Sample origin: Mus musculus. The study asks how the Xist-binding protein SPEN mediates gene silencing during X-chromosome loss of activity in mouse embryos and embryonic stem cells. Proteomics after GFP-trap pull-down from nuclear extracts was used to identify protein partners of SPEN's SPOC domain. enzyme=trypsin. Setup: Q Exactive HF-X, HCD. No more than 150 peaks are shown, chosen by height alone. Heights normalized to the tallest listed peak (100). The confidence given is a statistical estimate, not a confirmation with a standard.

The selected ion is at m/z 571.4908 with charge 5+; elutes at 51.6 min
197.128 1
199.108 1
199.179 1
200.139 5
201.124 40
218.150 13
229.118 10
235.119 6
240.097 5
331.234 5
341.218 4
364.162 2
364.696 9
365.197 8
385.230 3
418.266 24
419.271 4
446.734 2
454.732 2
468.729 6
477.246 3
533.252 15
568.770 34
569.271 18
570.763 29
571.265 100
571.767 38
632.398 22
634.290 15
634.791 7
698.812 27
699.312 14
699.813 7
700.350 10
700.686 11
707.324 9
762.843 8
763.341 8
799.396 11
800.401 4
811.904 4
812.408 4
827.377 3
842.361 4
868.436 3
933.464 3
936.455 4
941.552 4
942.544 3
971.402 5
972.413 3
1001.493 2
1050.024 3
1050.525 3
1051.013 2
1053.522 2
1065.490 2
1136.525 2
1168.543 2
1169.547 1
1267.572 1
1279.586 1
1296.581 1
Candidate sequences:
* DLANLEVPHELPTKQDGSGVKGYEEK - fairly high, 90%
Modifications: none
Molecular formula: C124H197N33O44
Theoretical neutral mass: 2852.4192 Da
Protein match: Transcriptional repressor p66-beta (Gatad2b, Q8VHR5)
Residues: 53-78
Organism: Mus musculus
Residues whose order the peaks leave open: D1-L2, A3-V7, P8-E10, P12-K14, G17-G19, K21-K26
Fragment ions: a2 (201.124), b2 (229.118), int. PHE (364.162), int. PHEL (477.246), y19^3+ (700.350), y19^3+ isotope (700.686), y15^2+ (811.904), y15^2+ isotope (812.408), y16^2+ (868.436), b19^2+ (1001.493), y19^2+ (1050.024), y19^2+ isotope (1050.525), b20^2+ (1051.013), y10 (1053.522), y11 (1168.543), y11 isotope (1169.547), y12-NH3 (1279.586), y12 (1296.581)
Likely co-fragmented peptide: EDDRVAIHEAMEQQTISIAK (4+, m/z 571.79): y2 (218.150), y3 (331.234), y4 (418.266), y6 (632.398), b7 (799.396), b8 (936.455), b9 (1065.490), b10 (1136.525), b11 (1267.572)